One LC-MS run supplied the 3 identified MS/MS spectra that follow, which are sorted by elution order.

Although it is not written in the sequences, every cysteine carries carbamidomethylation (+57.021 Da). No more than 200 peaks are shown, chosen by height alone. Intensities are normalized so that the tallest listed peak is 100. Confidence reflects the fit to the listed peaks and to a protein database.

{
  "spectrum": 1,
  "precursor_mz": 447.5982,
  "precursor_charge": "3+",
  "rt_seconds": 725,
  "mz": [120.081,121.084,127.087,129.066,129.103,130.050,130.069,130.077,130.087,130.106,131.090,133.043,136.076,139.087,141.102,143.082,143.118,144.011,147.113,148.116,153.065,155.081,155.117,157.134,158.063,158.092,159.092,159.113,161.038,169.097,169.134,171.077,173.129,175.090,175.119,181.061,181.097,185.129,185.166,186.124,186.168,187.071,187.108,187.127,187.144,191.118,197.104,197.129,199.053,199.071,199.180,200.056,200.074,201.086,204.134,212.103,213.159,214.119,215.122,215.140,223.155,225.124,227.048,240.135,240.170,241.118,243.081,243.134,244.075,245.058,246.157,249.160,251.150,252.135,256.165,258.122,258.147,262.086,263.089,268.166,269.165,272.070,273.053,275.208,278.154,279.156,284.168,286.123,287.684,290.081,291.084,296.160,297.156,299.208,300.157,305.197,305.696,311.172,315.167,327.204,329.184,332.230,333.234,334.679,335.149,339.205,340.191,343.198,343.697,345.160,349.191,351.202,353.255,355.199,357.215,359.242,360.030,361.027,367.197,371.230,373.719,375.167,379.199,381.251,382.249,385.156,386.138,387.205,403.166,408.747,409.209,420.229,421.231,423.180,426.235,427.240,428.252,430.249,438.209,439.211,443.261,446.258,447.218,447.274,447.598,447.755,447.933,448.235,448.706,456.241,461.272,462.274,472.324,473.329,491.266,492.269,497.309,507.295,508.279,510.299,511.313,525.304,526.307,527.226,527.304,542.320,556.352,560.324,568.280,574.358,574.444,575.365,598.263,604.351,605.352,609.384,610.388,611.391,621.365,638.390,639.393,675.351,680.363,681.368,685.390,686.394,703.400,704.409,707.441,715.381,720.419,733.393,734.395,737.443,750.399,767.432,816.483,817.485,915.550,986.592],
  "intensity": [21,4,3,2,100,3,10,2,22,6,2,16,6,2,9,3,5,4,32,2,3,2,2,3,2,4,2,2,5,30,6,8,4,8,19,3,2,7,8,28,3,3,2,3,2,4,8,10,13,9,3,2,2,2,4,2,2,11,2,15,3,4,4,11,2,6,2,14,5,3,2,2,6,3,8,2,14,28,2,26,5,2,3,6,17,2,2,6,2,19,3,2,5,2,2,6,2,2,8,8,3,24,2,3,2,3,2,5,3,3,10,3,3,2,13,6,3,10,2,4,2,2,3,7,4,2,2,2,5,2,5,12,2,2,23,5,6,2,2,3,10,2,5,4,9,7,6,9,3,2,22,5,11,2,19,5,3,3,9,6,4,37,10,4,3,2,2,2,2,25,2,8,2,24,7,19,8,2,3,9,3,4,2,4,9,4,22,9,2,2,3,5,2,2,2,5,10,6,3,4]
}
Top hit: KEPAVLELEGKK (99%)
Ion assignments:
  129.103 y1-H2O
  130.087 y1-NH3
  131.090 y1-NH3 13C
  147.113 y1
  148.116 y1 13C
  169.097 b3-H2O(2+)
  240.135 b2-H2O
  241.118 b2-NH3
  258.147 b2
  268.166 int. PAV
  275.208 y2
  287.684 y5(2+)
  297.156 int. EGK-H2O
  300.157 int. LEG
  315.167 int. EGK
  327.204 a3
  332.230 y3
  333.234 y3 13C
  343.198 y6-H2O(2+)
  343.697 y6-H2O(2+) 13C
  355.199 b3
  381.251 int. PAVL
  408.747 y7(2+)
  409.209 b4-NH3
  426.235 b4
  427.240 b4 13C
  428.252 int. LEGK
  443.261 y4-H2O
  447.598 precursor(3+)
  447.933 precursor(3+) 13C
  461.272 y4
  462.274 y4 13C
  497.309 a5
  507.295 b5-H2O
  508.279 b5-NH3
  525.304 b5
  526.307 b5 13C
  542.320 y10(2+)
  556.352 y5-H2O
  574.358 y5
  575.365 y5 13C
  621.365 b6-NH3
  638.390 b6
  639.393 b6 13C
  685.390 y6-H2O
  686.394 y6-H2O 13C
  703.400 y6
  704.409 y6 13C
  750.399 b7-NH3
  767.432 b7
  816.483 y7
  817.485 y7 13C
  915.550 y8
  986.592 y9

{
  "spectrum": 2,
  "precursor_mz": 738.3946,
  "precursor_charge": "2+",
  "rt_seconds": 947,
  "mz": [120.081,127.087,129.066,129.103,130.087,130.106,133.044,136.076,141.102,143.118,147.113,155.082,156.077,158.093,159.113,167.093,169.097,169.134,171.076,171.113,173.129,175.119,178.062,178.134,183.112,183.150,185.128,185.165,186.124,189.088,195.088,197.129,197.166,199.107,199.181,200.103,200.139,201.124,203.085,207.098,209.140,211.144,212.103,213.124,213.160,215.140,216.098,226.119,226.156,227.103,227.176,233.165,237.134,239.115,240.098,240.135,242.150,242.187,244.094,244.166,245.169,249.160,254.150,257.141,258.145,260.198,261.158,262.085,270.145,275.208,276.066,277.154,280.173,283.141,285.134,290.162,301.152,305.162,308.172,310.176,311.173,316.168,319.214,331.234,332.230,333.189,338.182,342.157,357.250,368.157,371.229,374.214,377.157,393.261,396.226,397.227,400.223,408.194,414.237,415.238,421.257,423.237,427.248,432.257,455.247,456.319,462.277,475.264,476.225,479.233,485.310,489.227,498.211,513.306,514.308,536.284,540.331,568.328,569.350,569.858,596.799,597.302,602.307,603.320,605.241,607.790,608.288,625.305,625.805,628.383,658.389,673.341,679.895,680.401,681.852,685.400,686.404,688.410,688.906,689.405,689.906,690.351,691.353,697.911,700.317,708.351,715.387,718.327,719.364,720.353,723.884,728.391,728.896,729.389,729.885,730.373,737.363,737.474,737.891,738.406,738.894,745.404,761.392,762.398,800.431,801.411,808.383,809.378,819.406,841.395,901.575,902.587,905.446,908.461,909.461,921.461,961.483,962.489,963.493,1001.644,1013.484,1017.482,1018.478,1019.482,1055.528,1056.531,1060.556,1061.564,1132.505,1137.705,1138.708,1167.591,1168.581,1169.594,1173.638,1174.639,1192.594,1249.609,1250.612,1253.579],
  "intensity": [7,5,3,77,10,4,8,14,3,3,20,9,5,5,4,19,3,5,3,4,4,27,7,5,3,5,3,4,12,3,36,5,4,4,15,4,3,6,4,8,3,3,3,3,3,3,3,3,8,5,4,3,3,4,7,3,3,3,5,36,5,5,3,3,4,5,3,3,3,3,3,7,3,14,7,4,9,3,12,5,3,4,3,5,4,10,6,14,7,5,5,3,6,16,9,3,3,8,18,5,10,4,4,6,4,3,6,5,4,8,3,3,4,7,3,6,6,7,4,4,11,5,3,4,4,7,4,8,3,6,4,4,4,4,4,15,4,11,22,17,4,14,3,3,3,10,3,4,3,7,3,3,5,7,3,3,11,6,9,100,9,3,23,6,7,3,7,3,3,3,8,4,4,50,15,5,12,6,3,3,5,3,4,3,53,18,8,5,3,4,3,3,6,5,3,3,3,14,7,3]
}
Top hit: IIGHFFASQTAQR (99%)
Ion assignments:
  120.081 Imm-F
  158.093 y1-NH3
  175.119 y1
  199.181 a2
  227.176 b2
  308.172 int. IGH
  342.157 int. GHF
  374.214 y3
  393.261 a4
  421.257 b4
  475.264 y4
  489.227 int. GHFF
  540.331 a5
  568.328 b5
  596.799 y10(2+)
  597.302 y10(2+) 13C
  603.320 y5
  625.305 y11(2+)
  625.805 y11(2+) 13C
  673.341 y12-NH3(2+)
  681.852 y12(2+)
  690.351 y6
  691.353 y6 13C
  715.387 b6
  729.389 precursor-H2O(2+)
  729.885 precursor-H2O(2+) 13C
  761.392 y7
  762.398 y7 13C
  908.461 y8
  909.461 y8 13C
  1055.528 y9
  1056.531 y9 13C
  1192.594 y10
  1249.609 y11
  1250.612 y11 13C
Likely interfering peptide: DGKLVSESSDVLPK/2 at m/z 737.39, with y1 147.113, y2 244.166, b3 301.152, y3 357.250, b4 414.237, y4 456.319, b5 513.306, y9 961.483, b10 1018.478, y10 1060.556, y11 1173.638

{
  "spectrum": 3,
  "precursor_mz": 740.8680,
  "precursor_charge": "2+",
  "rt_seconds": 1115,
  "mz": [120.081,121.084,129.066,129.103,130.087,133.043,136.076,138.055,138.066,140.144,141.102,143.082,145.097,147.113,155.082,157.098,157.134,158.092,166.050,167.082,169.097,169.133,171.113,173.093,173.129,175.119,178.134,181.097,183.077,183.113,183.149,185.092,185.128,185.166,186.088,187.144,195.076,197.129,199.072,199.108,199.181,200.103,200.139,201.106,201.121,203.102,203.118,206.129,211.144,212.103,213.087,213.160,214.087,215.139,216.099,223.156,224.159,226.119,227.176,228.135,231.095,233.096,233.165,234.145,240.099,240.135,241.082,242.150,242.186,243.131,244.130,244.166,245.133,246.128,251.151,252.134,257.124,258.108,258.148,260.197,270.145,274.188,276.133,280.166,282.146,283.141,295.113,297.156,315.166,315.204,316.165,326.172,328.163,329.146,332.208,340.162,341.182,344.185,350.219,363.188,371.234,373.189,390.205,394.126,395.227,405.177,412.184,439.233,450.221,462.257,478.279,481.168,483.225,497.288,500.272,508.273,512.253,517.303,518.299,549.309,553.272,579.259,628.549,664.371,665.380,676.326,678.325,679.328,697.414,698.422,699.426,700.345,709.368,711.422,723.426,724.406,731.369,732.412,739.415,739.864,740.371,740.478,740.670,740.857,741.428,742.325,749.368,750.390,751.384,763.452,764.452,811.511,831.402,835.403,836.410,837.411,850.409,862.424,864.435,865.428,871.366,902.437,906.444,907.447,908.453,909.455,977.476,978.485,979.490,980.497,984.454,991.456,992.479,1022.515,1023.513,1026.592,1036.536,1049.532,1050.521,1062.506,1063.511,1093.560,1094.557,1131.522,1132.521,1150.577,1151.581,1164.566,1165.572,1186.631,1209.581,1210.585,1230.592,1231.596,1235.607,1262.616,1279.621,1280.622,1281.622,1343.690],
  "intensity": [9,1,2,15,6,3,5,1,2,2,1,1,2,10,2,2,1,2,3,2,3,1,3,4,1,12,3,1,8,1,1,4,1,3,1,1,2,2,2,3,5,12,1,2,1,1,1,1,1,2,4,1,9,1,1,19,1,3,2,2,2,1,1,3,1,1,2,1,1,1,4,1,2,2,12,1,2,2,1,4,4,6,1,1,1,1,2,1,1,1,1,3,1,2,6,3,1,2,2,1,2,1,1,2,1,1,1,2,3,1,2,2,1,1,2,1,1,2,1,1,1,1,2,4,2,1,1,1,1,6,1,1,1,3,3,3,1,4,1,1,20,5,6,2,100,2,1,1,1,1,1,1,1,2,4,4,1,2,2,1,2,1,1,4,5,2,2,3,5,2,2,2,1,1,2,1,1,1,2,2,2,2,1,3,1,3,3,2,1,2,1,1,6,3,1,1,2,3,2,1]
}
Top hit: HIVFLEYESSEK (99%)
Ion assignments:
  120.081 Imm-F
  121.084 Imm-F 13C
  129.103 y1-H2O
  130.087 y1-NH3
  136.076 Imm-Y
  147.113 y1
  223.156 a2
  224.159 a2 13C
  251.151 b2
  258.148 y2-H2O
  332.208 b3-H2O
  350.219 b3
  363.188 y3
  390.205 int. FLE
  450.221 y4
  497.288 b4
  579.259 y5
  871.366 y7
  984.454 y8
  1131.522 y9
  1132.521 y9 13C
  1230.592 y10
  1231.596 y10 13C
Likely interfering peptide: TPAFAESVTEGDVR/2 at m/z 739.86, with y1 175.119, b2 199.108, b3 270.145, y2 274.188, y6 676.326, y8 862.424, y10 1062.506, y11 1209.581, y12 1280.622

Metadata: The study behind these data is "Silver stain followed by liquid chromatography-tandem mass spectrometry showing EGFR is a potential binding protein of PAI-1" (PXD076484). Biological source: Homo sapiens. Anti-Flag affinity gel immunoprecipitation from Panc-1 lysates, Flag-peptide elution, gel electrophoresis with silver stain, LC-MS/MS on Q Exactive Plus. Sample details: strain: Panc-1; material: pancreatic ductal adenocarcinoma cells; treatment: pull-down with bait Flag-PAI-1; extract: anti-Flag immunoprecipitate. The protein sample was treated with trypsin for digestion. Instrument = Q Exactive Plus; fragmentation = HCD.